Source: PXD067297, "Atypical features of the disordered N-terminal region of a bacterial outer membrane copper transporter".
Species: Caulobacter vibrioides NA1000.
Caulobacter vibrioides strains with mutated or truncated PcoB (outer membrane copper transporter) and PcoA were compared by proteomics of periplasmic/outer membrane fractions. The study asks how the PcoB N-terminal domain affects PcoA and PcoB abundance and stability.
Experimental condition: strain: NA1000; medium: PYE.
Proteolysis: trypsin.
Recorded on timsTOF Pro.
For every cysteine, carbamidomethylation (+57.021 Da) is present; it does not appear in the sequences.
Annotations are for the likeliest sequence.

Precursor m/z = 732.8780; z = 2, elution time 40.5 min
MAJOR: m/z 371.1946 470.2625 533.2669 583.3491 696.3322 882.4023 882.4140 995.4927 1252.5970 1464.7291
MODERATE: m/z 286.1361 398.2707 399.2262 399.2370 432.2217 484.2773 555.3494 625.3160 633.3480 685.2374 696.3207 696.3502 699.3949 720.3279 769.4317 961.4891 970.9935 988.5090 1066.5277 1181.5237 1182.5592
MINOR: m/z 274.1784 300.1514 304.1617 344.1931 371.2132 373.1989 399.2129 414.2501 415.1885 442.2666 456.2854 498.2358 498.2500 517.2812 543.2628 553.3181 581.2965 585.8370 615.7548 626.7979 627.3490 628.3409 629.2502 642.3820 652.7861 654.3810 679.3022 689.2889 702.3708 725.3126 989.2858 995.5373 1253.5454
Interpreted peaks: y2 (304.1617), y3 (432.2217), y4 (533.2669), y5 (696.3322), y6 (882.4140), y7 (995.4927), y7++ (498.2500), y8 (1066.5277), y10 (1252.5970), y10++ (626.7979), b4 (399.2262), b5 (470.2625), b6 (583.3491), b7 (769.4317), y3-NH3 (415.1885), y5-NH3 (679.3022), a5 (442.2666), a6 (555.3494), internal LADA (371.1946)
Putative peptide: VLADALWYTQER (0.99)
Modifications: none
Formula: C67H101N17O20
Intensity explained: 52%
Cleavages seen: 8 of 11
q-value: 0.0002
Cleavage: one end was not made by the enzyme